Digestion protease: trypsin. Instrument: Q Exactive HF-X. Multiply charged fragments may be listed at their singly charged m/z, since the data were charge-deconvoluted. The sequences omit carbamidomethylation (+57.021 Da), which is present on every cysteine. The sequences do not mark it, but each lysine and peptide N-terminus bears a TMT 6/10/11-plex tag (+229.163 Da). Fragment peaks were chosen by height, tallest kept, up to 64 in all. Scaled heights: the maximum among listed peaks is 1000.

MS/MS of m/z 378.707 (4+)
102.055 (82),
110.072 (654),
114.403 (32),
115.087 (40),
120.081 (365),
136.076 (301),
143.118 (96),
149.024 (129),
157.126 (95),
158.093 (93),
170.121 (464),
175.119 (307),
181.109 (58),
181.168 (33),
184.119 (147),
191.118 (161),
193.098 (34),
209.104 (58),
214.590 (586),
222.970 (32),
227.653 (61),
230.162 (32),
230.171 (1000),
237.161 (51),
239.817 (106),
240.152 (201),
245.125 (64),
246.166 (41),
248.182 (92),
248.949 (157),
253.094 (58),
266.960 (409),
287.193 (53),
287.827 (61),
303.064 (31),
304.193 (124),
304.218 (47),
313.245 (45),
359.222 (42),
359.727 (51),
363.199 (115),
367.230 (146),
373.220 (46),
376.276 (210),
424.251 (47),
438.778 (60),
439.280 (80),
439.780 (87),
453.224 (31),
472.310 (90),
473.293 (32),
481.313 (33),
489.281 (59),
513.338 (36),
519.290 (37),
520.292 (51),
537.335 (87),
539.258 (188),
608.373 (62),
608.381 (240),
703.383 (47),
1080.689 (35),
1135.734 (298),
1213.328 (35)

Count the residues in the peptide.
Number of residues: 9.

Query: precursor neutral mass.
1510.799 Da. Working: subtract the proton mass 1.00728 from the m/z, then multiply by 4.

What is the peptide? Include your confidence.
HGLAHDEM[Oxidation]K
ID confidence: almost certain, 99%

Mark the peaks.
tag ion	230.171
immonium H	110.072
y1	376.276
b1(2+)	184.119
b1	367.230
b3	537.335
immonium E	102.055
b4	608.373
y4-CH4SO	703.383
b2	424.251
b5(2+)	373.220

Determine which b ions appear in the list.
b1, b2, b3, b4 and b5.